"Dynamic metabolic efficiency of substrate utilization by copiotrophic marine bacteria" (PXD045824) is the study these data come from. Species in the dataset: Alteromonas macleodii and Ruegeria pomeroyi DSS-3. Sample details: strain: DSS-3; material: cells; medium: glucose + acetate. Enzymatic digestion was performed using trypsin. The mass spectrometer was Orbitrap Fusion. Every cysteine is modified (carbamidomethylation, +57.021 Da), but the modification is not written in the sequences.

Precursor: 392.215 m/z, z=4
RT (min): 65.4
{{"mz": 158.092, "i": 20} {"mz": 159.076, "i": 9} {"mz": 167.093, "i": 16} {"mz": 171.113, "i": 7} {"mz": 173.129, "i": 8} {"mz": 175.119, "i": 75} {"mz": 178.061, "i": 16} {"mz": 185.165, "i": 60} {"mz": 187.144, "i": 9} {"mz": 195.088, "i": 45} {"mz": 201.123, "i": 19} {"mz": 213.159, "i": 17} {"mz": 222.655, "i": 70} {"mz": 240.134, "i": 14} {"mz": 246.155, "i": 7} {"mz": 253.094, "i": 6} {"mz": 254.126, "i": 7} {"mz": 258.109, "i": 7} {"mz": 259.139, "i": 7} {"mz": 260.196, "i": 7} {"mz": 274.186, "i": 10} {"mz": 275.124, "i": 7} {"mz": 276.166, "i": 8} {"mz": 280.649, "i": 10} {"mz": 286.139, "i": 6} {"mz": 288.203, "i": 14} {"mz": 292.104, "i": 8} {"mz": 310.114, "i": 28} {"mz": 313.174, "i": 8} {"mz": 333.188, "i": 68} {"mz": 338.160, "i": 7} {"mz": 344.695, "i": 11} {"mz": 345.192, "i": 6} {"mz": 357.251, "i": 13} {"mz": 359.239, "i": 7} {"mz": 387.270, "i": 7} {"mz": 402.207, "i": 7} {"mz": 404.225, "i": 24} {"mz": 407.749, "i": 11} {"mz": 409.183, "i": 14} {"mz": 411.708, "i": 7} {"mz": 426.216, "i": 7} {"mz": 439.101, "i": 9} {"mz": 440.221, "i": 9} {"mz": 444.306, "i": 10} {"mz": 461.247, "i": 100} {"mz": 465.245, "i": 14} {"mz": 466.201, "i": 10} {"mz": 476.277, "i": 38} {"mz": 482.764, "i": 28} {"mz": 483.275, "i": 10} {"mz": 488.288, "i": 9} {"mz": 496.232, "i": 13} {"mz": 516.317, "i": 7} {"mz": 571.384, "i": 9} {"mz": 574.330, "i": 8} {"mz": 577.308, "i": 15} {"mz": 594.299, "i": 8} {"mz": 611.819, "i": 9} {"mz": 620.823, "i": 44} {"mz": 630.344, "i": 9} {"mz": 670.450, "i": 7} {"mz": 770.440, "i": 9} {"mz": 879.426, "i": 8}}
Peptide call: GHDVGKIDGILGAGTR
Confidence: secure
Also possible: none close
Share of listed intensity explained: 45%
Backbone bonds with an ion: 13 of 15
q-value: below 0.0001
Protein: Lytic murein transglycosylase (SPO3226, Q5LNH9)
Residues: 346-361
Annotated peaks: 158.092 (y1-NH3), 159.076 (int. GT), 167.093 (a2), 171.113 (int. GI), 175.119 (y1), 195.088 (b2), 253.094 (int. HD), 259.139 (y2-NH3), 276.166 (y2), 286.139 (int. IDG), 292.104 (b3-H2O), 310.114 (b3), 333.188 (y3), 345.192 (b7-H2O 2+), 404.225 (y4), 409.183 (b4), 411.708 (b8 2+), 440.221 (b9 2+), 461.247 (y5), 466.201 (b5), 574.330 (y6), 594.299 (b6), 879.426 (b9)